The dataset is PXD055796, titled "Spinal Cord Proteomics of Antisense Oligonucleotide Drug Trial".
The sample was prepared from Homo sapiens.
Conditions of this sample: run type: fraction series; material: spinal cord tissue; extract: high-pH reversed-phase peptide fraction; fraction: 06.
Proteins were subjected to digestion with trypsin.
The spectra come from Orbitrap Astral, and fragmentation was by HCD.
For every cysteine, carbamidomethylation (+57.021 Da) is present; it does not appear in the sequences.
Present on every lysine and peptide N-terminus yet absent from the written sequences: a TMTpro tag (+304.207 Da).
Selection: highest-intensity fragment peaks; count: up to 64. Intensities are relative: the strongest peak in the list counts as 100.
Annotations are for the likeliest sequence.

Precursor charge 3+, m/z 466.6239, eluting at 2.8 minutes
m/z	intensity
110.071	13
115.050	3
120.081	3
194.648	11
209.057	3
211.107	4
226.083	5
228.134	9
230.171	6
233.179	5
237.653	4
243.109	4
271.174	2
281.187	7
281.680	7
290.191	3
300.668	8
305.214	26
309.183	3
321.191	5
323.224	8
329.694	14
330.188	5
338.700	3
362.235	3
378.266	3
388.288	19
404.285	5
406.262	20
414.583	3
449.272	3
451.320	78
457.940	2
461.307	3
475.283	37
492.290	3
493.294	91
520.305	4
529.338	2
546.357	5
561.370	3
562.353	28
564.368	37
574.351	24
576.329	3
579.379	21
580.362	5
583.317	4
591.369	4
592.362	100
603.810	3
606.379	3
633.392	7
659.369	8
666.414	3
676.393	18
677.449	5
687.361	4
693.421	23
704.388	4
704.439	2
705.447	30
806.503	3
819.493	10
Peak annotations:
- y(1), 451.32
- y(2), 579.38
- y(2)²⁺, 290.19
- y(3), 693.42
- y(4), 806.50
- b(1), 406.26
- b(2), 493.29
- b(3), 592.36
- b(4), 705.45
- b(5), 819.49
- y(2)-H2O, 561.37
- y(2)-NH3, 562.35
- y(2)-NH3²⁺, 281.68
- y(3)-NH3, 676.39
- y(3)-NH3²⁺, 338.70
- b(2)-H2O, 475.28
- b(3)-H2O, 574.35
- a(1), 378.27
- a(3), 564.37
- a(4), 677.45
- internal-IN, 228.13
- internal-NQ, 243.11
- whole tag, 305.21
ID: TSVINQK
Certainty: very strong, 99%
Next best: nothing close
Calculated mass: 1396.8535 Da
Precursor mass error: -2.6 ppm
Share of listed intensity explained: 74%
Bonds covered: 6 of 6
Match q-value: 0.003
Source protein: L-lactate dehydrogenase B chain (LDHB, P07195)
Location: 302-308
Precursor neutral mass: 1396.850 Da